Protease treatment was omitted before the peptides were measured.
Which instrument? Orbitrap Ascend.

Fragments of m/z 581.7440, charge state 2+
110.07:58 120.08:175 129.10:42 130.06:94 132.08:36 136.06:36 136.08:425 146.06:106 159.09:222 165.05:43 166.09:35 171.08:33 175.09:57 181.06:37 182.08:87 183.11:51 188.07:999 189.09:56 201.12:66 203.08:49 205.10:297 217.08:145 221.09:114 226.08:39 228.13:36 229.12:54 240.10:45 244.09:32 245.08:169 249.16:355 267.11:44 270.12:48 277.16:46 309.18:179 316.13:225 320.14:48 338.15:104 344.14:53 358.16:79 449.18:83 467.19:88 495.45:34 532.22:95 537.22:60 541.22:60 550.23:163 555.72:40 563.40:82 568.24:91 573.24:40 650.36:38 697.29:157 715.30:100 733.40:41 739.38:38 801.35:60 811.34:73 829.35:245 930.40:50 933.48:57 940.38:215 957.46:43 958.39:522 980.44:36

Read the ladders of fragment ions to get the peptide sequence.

In neutral form, the 2+ precursor at m/z 581.7440 has a mass of 1161.473 Da.

Start at 1.007 (a proton) and follow the b series from the N-terminus:
b ion 338.15: +337.14 = a gap (residues unknown)
b ion 467.19: +129.04 = E
b ion 568.24: +101.05 = T
b ion 715.30: +147.06 = F
b ion 829.35: +114.05 = N
b ion 958.39: +129.04 = E
(MH+ - H2O) less the final b ion: 186.08 = W

These singly charged ions give only part of the sequence: <337.14>ETFNEW.

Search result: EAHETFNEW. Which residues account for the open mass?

337.14 Da is EAH, whose residues add up to 337.139.
The whole peptide comes to 1161.473 Da, against 1161.473 measured.

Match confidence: confident
Annotation:
b_8 958.39
y_1 205.10
b_7 829.35
y_2-H2O 316.13
imm. W 159.09
b_8-H2O 940.38
imm. F 120.08
b_5-H2O 550.23
b_6-H2O 697.29
b_3 338.15
b_6 715.30
b_5 568.24
b_4 467.19
b_4-H2O 449.18
b_6 2+ 358.16
b_7-H2O 811.34
a_7 801.35
imm. H 110.07
a_8 930.40
b_3-H2O 320.14
int(HE) 267.11
p-NH3 2+ 573.24
int(NE-H2O) 226.08
int(NE) 244.09